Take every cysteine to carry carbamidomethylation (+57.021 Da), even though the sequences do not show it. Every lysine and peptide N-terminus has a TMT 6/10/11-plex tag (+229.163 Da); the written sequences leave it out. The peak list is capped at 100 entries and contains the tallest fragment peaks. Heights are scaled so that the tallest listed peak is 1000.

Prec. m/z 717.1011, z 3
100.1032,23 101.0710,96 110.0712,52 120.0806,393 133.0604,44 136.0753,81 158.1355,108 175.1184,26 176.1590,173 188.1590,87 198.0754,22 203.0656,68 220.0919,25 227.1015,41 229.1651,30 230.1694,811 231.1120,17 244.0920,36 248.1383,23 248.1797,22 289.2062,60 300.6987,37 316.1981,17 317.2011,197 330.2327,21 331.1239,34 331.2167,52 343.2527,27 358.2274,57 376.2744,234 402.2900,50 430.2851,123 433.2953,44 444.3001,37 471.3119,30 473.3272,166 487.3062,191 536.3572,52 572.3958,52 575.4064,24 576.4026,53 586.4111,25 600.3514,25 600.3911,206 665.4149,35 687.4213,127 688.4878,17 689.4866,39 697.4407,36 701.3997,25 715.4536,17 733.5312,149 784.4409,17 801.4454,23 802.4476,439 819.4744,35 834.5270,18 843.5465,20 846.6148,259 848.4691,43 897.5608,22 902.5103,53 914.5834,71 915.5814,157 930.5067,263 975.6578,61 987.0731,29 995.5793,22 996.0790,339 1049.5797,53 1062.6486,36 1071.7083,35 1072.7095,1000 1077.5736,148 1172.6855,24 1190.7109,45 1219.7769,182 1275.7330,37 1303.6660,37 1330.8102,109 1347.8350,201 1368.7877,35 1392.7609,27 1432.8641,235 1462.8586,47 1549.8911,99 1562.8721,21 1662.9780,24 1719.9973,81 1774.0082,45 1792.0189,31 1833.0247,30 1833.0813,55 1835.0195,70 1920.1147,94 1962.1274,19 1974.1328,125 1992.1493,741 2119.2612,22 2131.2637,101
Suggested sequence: SLGLSDQFPEIKK
Chance of being right: 0.99
Mods: only the fixed ones | Calculated mass: 2148.2763 Da | Precursor error: +2.4 ppm | Intensity explained: 60% | Residues the ladder does not order: none
Peaks accounted for: [(376.2744, "y1"), (733.5312, "y2"), (846.6148, "y3"), (975.6578, "y4"), (1072.7095, "y5"), (1219.7769, "y6"), (1347.8350, "y7"), (1462.8586, "y8"), (1549.8911, "y9"), (1662.9780, "y10"), (1719.9973, "y11"), (1833.0813, "y12"), (317.2011, "b1"), (430.2851, "b2"), (487.3062, "b3"), (600.3911, "b4"), (687.4213, "b5"), (802.4476, "b6"), (930.5067, "b7"), (1077.5736, "b8"), (1303.6660, "b10"), (1774.0082, "b12"), (1330.8102, "y7-NH3"), (665.4149, "y7-H2O^2"), (784.4409, "b6-H2O"), (289.2062, "a1"), (402.2900, "a2"), (572.3958, "a4"), (902.5103, "a7"), (1049.5797, "a8"), (203.0656, "SD internal"), (227.1015, "PE internal"), (244.0920, "DQ internal"), (331.1239, "SDQ internal"), (697.4407, "PEIK internal"), (101.0710, "imm(Q)"), (120.0806, "imm(F)"), (230.1694, "tag ion")]

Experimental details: The sample was taken from Nematostella vectensis. Conditions of this sample: material: decellularized mesoglea (extracellular matrix). Proteins were cut into peptides with trypsin. Spectra from Q Exactive.